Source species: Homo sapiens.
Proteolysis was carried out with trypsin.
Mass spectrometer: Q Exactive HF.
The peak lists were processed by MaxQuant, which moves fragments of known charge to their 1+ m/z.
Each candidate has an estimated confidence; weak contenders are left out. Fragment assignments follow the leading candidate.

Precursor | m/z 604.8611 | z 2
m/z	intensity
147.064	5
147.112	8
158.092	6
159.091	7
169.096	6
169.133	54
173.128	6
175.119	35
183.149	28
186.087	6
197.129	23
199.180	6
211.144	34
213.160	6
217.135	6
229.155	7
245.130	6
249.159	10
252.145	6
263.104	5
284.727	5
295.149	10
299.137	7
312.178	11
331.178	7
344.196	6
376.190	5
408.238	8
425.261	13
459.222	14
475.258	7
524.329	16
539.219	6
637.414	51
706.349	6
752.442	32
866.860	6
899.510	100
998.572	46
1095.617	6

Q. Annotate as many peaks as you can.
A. 175.119 y1, 312.178 y2, 425.261 y3, 524.329 y4, 637.414 y5, 752.442 y6, 899.510 y7, 998.572 y8, 211.144 b2, 158.092 y1-NH3, 295.149 y2-NH3, 408.238 y3-NH3, 183.149 a2, 169.133 int(PV-CO), 197.129 int(PV), 213.160 int(IV), 263.104 int(FD), 344.196 int(PVF), 459.222 int(PVFD), 475.258 int(VFDI)

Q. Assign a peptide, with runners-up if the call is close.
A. LPVFDIVIHR
Match confidence: 99%

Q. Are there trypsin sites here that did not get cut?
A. There are none.

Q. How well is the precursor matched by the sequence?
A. Compared with the calculated m/z (604.8611), the error amounts to -0.1 ppm.

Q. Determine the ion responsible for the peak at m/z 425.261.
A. m/z 425.261 is assigned as y3, that is, the last 3 residues (IHR), charge 1+.

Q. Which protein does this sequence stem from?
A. Mediator of RNA polymerase II transcription subunit 23 (MED23, Q9ULK4), residues 964 to 973.